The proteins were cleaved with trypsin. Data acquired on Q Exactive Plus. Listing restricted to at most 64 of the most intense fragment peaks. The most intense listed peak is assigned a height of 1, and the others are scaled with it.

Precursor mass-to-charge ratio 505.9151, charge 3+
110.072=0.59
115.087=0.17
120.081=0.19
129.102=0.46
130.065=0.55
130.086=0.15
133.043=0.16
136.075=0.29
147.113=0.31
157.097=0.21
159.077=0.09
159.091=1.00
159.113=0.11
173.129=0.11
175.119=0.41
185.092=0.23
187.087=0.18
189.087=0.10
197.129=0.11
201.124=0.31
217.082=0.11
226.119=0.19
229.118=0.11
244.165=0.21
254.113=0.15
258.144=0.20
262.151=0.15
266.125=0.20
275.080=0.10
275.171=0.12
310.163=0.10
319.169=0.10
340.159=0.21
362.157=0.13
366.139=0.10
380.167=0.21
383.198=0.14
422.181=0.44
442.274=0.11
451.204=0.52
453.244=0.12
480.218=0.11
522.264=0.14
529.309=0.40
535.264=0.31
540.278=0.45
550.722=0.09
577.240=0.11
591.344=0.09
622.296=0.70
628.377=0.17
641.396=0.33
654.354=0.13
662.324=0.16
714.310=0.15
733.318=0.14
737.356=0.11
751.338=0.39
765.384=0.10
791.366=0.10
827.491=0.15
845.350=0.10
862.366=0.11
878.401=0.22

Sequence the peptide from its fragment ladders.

At charge 3+, a precursor m/z of 505.9151 gives a neutral mass of 1514.723 Da.

y ions in order from the C-terminus, measured from water plus a proton (19.018):
y1 175.119: +156.101 = R
y2 262.151: +87.032 = S
y3 422.181: +160.030 = C(+57.02)
y4 535.264: +113.083 = L/I
y5 622.296: +87.032 = S
y6 751.338: +129.042 = E
From the last y ion up to MH+: 764.39 = a gap, not read here

b series | from N-terminus | start H+ (1.007):
b ion 340.159: +339.152 = a gap, not read here
b ion 453.244: +113.085 = L/I
b ion 540.278: +87.034 = S
b ion 765.384: +225.106 = a gap, perhaps P + Q

Together the steps give <339.152>LS<225.106>ESLC(cam)SR, with each open stretch written as its mass. Mass does not tell L from I, so L stands for either.

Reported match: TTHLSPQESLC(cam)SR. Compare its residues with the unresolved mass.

TTH accounts for the 339.152 gap (calc. 339.154).
PQ accounts for the 225.106 gap (calc. 225.111).
Calculated mass 1514.715 Da; observed 1514.723 Da.

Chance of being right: 0.90
Peak identities: 110.072 = imm. H, 133.043 = imm. C(cam), 175.119 = y1, 185.092 = b2-H2O, 262.151 = y2, 310.163 = b6-H2O++, 319.169 = b6++, 340.159 = b3, 383.198 = b7++, 422.181 = y3, 453.244 = b4, 480.218 = y8-NH3++, 522.264 = b5-H2O, 535.264 = y4, 540.278 = b5, 622.296 = y5, 733.318 = y6-H2O, 751.338 = y6, 765.384 = b7, 862.366 = y7-NH3